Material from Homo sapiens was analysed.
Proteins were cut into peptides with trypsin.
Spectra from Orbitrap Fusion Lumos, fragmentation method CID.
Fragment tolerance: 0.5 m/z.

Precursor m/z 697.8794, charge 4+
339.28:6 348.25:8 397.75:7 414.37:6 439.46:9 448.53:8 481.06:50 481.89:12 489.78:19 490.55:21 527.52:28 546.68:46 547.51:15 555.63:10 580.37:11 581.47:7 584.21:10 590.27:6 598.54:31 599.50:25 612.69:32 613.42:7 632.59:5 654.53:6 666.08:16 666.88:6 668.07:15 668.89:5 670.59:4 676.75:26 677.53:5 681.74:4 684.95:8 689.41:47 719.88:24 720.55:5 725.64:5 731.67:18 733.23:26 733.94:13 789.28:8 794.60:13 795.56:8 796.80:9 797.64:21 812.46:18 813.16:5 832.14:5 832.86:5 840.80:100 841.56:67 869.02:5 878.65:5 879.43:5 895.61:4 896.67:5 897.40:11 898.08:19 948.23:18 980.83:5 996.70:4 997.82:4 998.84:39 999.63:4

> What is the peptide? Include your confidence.
[+229.1629]-ALPSPVTTLSQLQGLPHFGEHSSR (secure, 99%)

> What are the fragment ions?
b2 at 414.37; y9^2 at 527.52; b4-18 at 580.37; y16^3 or b4 at 598.54; y11^2 at 612.69; y12^2 at 676.75; b12^2 at 719.88; y13^2 at 733.23; b6 at 794.60; b6 iso1 at 795.56; y14^2 at 796.80; b14^2 at 812.46; y15^2 at 840.80; b7 at 895.61; y16^2 at 897.40; b8 at 996.70

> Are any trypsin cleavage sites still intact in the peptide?
No missed sites.

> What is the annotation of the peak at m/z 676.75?
The identity of the m/z 676.75 peak is y12^2: the last 12 residues (QGLPHFGEHSSR), charge 2+.

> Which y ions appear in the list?
y9, y11, y12, y13, y14, y15 and y16.

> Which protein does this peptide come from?
DNA-directed DNA/RNA polymerase mu (POLM, Q9NP87), residues 188 to 211.